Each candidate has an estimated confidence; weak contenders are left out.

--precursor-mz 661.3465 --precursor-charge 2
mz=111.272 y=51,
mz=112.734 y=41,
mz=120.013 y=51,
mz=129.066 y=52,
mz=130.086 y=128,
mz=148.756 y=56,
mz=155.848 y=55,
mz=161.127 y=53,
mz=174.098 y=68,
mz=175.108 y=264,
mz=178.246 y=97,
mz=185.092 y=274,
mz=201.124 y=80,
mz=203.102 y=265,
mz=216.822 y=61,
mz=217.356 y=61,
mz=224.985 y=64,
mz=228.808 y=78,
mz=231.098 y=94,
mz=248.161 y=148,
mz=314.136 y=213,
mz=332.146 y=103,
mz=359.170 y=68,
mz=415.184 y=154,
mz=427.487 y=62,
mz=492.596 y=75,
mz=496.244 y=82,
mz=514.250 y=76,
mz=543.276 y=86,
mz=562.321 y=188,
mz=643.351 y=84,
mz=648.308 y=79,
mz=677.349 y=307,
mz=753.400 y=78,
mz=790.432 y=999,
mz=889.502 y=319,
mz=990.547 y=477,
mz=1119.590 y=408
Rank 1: TTETVLDSQVTK
Assignment confidence: high, 99%
Not ruled out: n/a
Elemental formula: C55H96N14O23
Monoisotopic mass: 1320.6773 Da
Precursor mass error: +0.9 ppm
Matched intensity: 76%
Bonds covered: 7 of 11
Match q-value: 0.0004
Protein: Beta-N-acetylhexosaminidase (strH, P49610)
Protein positions: 1114-1125
Protein's organism: Streptococcus pneumoniae
Observed mass: 1320.678 Da
Order taken from the database: S8-V10, T11-K12
Peak annotations:
248.161	y2+
562.321	y5+
677.349	y6+
790.432	y7+
889.502	y8+
990.547	y9+
1119.590	y10+
203.102	b2+
332.146	b3+
130.086	y1-NH3+
185.092	b2-H2O+
314.136	b3-H2O+
415.184	b4-H2O+
514.250	b5-H2O+
175.108	a2+
201.124	internal TV
231.098	internal TE

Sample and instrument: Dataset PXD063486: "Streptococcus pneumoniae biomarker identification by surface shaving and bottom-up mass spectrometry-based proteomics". Organism(s): Streptococcus pneumoniae. Surface proteomics of 11 genetically diverse clinical Streptococcus pneumoniae strains, selected by pan-genome analysis, to find species-specific protein and peptide biomarkers for diagnostics and treatment targets. Each strain was surface-shaved with trypsin in three biological replicates and analysed by label-free LC-MS/MS. Recorded for this sample: strain: CCUG 17113; material: intact cells (surface-shaved peptides); medium: Columbia agar with 5% horse blood; time: 18 h (stationary phase); extract: trypsin surface shaving; method: Orbitrap Fusion Lumos, DDA. Protease used: trypsin.